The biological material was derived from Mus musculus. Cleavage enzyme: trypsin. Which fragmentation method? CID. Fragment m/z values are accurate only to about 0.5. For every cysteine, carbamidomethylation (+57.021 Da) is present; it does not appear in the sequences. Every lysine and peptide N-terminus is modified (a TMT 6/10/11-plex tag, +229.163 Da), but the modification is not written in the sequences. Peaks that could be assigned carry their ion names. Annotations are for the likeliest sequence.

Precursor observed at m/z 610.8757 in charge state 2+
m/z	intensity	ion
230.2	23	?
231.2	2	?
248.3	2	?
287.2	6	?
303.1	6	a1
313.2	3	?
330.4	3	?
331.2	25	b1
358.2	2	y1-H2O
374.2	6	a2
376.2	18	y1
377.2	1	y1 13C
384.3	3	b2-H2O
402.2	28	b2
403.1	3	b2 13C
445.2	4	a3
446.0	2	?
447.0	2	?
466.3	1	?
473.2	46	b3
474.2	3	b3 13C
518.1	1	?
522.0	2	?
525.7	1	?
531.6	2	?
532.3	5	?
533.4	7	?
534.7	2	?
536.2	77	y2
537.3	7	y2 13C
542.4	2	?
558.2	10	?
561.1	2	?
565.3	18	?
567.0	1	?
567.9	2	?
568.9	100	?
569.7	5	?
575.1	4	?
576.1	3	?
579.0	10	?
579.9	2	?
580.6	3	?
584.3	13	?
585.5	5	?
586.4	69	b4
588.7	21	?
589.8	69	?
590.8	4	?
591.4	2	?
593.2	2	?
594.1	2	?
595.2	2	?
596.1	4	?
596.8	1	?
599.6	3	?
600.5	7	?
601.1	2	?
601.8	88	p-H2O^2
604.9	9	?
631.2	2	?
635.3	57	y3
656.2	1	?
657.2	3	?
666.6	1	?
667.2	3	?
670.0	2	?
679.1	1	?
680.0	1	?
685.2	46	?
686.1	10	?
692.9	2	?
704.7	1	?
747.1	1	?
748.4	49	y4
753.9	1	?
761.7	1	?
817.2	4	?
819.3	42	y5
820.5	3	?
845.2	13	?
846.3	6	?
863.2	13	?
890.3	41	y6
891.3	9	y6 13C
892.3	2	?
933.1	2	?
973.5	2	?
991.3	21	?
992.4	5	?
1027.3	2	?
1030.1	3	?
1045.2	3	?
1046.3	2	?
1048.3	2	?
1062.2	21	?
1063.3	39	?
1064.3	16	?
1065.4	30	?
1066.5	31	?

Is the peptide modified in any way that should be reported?
No, none.

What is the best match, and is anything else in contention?
TAALVCK (confidence 99%)

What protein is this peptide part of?
F-box only protein 42 (Fbxo42, Q6PDJ6), residues 70 to 76.